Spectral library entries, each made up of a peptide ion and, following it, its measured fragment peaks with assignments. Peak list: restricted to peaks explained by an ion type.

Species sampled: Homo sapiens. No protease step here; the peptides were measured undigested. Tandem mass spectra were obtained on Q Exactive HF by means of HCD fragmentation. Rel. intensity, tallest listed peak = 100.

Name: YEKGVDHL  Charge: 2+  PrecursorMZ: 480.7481
72.0821 = 29% (imm. V)
84.0457 = 13% (imm. E-H2O)
84.0821 = 39% (imm. K-NH3)
86.0978 = 49% (imm. L/I)
102.0562 = 13% (imm. E)
110.0726 = 32% (imm. H)
132.1033 = 12% (y1+)
136.0770 = 100% (imm. Y)
253.0951 = 5% (DH internal)
265.1206 = 50% (a2+)
269.1635 = 19% (y2+)
293.1157 = 17% (b2+)
326.1787 = 8% (y6-NH3++)
334.6928 = 17% (y6++)
384.1914 = 7% (y3+)
390.2098 = 12% (y7-H2O++)
399.2143 = 7% (y7++)
400.2218 = 8% (KGVD internal)
409.1858 = 8% (GVDH internal)
415.1990 = 9% (b7++)
471.7406 = 4% (precursor-H2O++)
483.2600 = 3% (y4+)
522.2711 = 5% (y5-H2O+)
540.2824 = 28% (y5+)
650.3669 = 5% (y6-H2O+)
668.3786 = 30% (y6+)
692.3329 = 4% (b6+)
797.4211 = 6% (y7+)
Certainty: 99%